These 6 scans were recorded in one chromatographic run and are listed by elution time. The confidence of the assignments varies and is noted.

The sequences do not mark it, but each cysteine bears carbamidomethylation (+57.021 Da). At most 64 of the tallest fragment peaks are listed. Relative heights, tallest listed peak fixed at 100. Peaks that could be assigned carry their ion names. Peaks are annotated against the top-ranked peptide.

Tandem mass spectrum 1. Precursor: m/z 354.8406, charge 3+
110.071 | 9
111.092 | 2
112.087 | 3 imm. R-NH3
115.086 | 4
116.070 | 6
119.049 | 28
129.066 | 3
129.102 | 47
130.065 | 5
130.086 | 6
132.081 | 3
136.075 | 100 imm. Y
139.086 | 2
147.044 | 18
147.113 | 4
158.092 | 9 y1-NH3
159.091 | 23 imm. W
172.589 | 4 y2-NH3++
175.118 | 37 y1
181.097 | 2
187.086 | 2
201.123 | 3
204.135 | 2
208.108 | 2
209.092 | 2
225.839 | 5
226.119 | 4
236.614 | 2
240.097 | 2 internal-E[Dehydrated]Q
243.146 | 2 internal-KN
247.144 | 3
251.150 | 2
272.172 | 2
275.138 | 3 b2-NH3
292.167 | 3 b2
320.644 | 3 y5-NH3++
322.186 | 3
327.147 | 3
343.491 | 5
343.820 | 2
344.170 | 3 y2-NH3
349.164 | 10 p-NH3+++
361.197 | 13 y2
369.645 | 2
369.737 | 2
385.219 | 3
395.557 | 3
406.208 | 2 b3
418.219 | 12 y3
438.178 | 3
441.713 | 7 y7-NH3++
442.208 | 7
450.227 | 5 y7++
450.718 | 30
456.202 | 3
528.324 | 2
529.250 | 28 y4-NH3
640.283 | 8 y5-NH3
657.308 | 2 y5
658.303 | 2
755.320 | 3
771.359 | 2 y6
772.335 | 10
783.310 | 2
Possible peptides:
1. YKNE[Dehydrated]QGWR - fairly confident, 90%
Protein's organism: Homo sapiens

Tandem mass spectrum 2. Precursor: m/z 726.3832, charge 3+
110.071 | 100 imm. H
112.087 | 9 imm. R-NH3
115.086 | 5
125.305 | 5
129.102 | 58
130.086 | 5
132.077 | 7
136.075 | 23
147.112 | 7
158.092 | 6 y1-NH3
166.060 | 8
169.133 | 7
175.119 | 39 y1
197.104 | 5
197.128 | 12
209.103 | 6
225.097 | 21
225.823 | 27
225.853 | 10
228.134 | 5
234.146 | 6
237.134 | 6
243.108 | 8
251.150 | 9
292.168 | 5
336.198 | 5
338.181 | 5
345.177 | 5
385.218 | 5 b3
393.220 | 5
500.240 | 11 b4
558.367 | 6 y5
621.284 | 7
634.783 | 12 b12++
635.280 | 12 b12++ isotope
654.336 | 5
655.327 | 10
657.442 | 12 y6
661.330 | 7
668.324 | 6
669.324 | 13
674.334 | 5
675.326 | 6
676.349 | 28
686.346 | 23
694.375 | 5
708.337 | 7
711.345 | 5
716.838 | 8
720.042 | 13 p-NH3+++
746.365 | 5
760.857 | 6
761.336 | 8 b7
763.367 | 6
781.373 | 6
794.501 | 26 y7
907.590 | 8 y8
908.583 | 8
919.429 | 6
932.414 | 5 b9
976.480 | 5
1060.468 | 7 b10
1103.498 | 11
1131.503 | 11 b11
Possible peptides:
1. RVEDSSSNGQAHIHVVGVKR at M+2 - confident, 99%
Protein's organism: Homo sapiens

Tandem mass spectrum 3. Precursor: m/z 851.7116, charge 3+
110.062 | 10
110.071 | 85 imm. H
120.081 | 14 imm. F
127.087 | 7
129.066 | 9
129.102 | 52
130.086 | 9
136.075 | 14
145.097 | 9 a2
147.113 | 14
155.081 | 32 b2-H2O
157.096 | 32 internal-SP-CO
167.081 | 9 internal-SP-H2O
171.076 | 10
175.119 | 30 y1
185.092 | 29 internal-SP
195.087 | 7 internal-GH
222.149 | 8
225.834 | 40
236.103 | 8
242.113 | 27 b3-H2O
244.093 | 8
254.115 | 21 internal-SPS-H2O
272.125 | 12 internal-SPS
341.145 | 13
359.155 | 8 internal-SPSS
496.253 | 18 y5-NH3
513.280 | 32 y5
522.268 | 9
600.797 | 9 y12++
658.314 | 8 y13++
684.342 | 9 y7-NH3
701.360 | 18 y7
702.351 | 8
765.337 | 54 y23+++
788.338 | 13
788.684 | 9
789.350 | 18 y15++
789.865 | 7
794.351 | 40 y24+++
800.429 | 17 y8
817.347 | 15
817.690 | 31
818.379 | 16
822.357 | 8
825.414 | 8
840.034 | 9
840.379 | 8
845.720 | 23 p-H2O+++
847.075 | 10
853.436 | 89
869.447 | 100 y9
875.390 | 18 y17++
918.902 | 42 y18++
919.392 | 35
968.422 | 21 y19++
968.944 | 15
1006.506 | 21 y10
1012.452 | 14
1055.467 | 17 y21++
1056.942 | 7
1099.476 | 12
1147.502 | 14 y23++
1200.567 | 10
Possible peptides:
1. ATSPSSSVSGDFDDGHHS[Dehydrated]VSTPGPSR - fairly confident, 90%
Protein's organism: Homo sapiens

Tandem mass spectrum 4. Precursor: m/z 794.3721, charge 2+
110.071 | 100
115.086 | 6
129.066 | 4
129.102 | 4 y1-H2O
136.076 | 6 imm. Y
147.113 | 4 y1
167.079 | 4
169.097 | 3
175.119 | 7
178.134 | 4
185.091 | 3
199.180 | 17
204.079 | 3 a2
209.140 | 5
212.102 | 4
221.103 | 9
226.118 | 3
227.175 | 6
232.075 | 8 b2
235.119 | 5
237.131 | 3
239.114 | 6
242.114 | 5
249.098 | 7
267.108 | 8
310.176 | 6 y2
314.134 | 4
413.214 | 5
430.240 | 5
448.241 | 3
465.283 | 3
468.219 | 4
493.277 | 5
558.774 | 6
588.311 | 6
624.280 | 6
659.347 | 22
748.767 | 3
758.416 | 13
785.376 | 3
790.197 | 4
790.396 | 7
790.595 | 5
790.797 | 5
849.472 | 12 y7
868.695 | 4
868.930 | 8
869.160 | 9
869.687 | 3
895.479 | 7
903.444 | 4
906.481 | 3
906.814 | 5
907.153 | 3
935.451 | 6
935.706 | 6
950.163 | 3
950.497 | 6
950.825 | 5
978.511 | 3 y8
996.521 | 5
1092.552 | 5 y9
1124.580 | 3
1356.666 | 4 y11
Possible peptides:
1. ACTYNEPESLIYK - fairly confident, 85%
2. anything else - doubtful, 15%
Protein's organism: Homo sapiens

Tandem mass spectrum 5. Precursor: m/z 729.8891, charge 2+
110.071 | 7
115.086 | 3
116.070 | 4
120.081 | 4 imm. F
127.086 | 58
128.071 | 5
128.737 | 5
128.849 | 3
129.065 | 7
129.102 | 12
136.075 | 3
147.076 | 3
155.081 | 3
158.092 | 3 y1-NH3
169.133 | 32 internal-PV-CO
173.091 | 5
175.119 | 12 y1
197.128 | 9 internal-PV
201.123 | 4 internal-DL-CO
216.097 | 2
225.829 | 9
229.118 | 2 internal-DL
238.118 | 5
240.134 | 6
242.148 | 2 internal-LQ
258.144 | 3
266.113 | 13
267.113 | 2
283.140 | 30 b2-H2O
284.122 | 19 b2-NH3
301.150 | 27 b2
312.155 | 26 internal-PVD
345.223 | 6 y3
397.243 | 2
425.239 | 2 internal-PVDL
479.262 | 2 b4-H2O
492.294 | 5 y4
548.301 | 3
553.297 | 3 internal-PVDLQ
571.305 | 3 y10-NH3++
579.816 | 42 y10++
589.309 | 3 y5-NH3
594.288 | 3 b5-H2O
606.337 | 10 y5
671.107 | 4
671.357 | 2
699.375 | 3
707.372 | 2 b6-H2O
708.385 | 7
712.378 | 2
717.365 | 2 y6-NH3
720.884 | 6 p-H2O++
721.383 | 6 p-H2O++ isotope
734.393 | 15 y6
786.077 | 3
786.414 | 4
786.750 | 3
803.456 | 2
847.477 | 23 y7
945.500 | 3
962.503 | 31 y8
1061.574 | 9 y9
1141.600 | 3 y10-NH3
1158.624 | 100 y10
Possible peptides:
1. EK[Carbamyl]PVDLQNFGLR - leaning, 70%
2. [Carbamyl]-EKPVDLQNFGLR - doubtful, 20%
Same sequence; the site is what is uncertain.
Protein's organism: Homo sapiens

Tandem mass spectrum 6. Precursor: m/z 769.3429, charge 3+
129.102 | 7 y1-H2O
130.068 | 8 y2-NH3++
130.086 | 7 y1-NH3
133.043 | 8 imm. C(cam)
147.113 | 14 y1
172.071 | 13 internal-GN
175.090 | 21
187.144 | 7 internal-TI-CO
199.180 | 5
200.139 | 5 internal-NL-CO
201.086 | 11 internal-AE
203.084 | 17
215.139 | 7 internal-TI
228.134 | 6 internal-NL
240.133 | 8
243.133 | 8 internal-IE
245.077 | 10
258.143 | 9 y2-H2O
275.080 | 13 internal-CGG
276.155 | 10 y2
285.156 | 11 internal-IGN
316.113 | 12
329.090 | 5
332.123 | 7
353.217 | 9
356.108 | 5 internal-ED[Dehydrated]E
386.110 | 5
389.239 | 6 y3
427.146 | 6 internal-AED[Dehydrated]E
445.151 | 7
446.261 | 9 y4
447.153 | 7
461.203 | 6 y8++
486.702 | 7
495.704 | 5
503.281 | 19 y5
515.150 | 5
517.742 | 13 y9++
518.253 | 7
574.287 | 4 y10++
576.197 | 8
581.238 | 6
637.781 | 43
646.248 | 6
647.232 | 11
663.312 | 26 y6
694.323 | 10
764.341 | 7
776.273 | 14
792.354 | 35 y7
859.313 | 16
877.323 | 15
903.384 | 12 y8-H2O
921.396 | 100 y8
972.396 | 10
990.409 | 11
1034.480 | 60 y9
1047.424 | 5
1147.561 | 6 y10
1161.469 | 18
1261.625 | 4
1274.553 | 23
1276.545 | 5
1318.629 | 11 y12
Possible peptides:
1. M[Oxidation]AED[Dehydrated]EAETIGNLIEECGGLEK - doubtful, 25%
2. M[Oxidation]AEDEAET[Dehydrated]IGNLIEECGGLEK - doubtful, 25%
3. M[Oxidation]AEDEAE[Dehydrated]TIGNLIEECGGLEK - doubtful, 15%
4. M[Oxidation]AE[Dehydrated]DEAETIGNLIEECGGLEK - doubtful, 15%
5. anything else - doubtful, 20%
Same sequence; the site is what is uncertain.

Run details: The biological source of the sample is Homo sapiens. Conditions of this sample: strain: Expi293F; material: purified recombinant PBAF complex bound to acetylated nucleosome; treatment: DSS cross-linking with ADP-BeF3. Protease: trypsin. Spectra were recorded on Q Exactive using HCD fragmentation.